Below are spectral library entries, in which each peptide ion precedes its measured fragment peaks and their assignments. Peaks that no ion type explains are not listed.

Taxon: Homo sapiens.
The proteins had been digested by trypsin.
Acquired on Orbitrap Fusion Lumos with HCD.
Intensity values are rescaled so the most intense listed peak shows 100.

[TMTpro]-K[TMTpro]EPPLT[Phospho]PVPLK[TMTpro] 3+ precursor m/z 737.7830
305.214 6% = cleaved tag
331.232 11% = y3²⁺
369.261 3% = b1²⁺
433.783 20% = b2²⁺
451.319 24% = y1
482.309 11% = b3²⁺
530.835 3% = b4²⁺
564.403 6% = y2
587.378 16% = b5²⁺
624.405 15% = y9-H3PO4²⁺
628.896 97% = b6-H3PO4²⁺
661.456 100% = y3
673.393 4% = y9²⁺
677.422 15% = b7-H3PO4²⁺
685.330 3% = internal-PPLT[Phospho]PV
705.123 57% = precursor-H3PO4³⁺
726.956 20% = b8-H3PO4²⁺
760.524 7% = y4
775.944 8% = b8²⁺
838.563 3% = a2
857.576 39% = y5
866.557 26% = b2
940.612 10% = y6-H3PO4
963.609 3% = b3
1173.744 4% = b5
1247.803 9% = y9-H3PO4
1256.782 7% = b6-H3PO4
1452.904 5% = b8-H3PO4
Probability: 0.99

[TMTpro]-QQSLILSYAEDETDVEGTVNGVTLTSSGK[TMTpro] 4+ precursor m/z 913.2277
136.075 27% = imm(Y)
201.086 6% = internal-AE
201.122 6% = internal-SL
245.076 9% = internal-ED
271.139 6% = internal-VNG
316.113 6% = internal-AED
433.272 9% = b1
451.319 30% = y1
508.341 72% = y2
561.330 11% = b2
595.373 57% = y3
630.353 11% = b3-H2O
648.363 22% = b3
682.404 64% = y4
743.436 7% = b4-H2O
761.446 92% = b4
783.452 76% = y5
874.530 100% = b5
896.535 26% = y6
979.573 8% = y7-H2O
987.614 80% = b6
997.583 62% = y7
1056.635 41% = b7-H2O
1074.646 41% = b7
1096.651 7% = y8
1153.672 18% = y9
1219.698 24% = b8-H2O
1237.709 11% = b8
1267.716 19% = y10
1308.746 17% = b9
1437.786 9% = b10
1524.851 6% = y13
Probability: 0.99

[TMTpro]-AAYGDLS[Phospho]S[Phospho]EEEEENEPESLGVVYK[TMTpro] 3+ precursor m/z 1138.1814
199.107 8% = internal-EP-CO
227.102 21% = internal-EP
241.081 7% = internal-EE-H2O
244.092 7% = internal-EN
259.092 6% = internal-EE
296.123 27% = internal-PES-H2O
305.214 5% = cleaved tag
314.134 20% = internal-PES
376.251 17% = b1
388.134 5% = internal-EEE
427.218 5% = internal-PESL
447.288 17% = b2
451.320 59% = y1
484.239 7% = internal-PESLG
583.308 13% = internal-PESLGV
610.351 22% = b3
614.383 100% = y2
648.379 11% = y9²⁺
667.373 9% = b4
713.451 86% = y3
782.399 42% = b5
812.519 20% = y4
869.540 81% = y5
895.482 33% = b6
964.504 9% = b7-H3PO4
982.624 14% = y6
1069.655 17% = y7
1260.544 7% = b9-H3PO4
1295.750 44% = y9
1389.586 7% = b10-H3PO4
1518.626 8% = b11-H3PO4
1647.668 5% = b12-H3PO4
Probability: 0.99

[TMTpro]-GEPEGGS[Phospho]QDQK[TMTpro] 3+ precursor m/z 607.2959
227.102 5% = internal-EP
244.092 4% = internal-QD
281.679 7% = y2-NH3²⁺
305.214 10% = cleaved tag
362.236 8% = b1
451.320 79% = y1
463.284 9% = a2
474.757 5% = y6-H3PO4²⁺
491.278 100% = b2
503.267 4% = y7-H3PO4²⁺
561.367 5% = y2-H2O
562.352 28% = y2-NH3
579.378 40% = y2
588.331 6% = b3
676.394 4% = y3-H2O
677.378 6% = y3-NH3
689.378 13% = a4
694.405 43% = y3
699.362 3% = b4-H2O
717.373 69% = b4
756.384 4% = b5-H2O
774.394 36% = b5
805.437 11% = y4-NH3
813.404 3% = b6-H2O
831.416 14% = b6
900.436 11% = b7-H3PO4
1005.527 6% = y7-H3PO4
1028.494 5% = b8-H3PO4
1143.521 8% = b9-H3PO4
Probability: 0.99

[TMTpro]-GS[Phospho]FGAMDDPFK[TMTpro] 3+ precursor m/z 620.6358
120.080 13% = imm(F)
185.091 6% = internal-DP-CO
213.086 3% = internal-DP
217.133 25% = internal-PF-CO
219.079 3% = internal-MD-CO
245.128 5% = internal-PF
247.074 11% = internal-MD
305.214 10% = cleaved tag
348.224 53% = y3²⁺
362.101 15% = internal-MDD
362.236 4% = b1
405.737 3% = y4²⁺
431.257 16% = b2-H3PO4
451.319 100% = y1
529.233 4% = b2
578.325 13% = b3-H3PO4
598.388 76% = y2
635.346 44% = b4-H3PO4
695.440 86% = y3
706.383 76% = b5-H3PO4
733.323 25% = b4
776.366 9% = a5
804.360 37% = b5
810.466 8% = y4
837.423 7% = b6-H3PO4
925.492 10% = y5
935.399 3% = b6
952.449 10% = b7-H3PO4
1067.476 30% = b8-H3PO4
1165.453 10% = b8
Probability: 0.99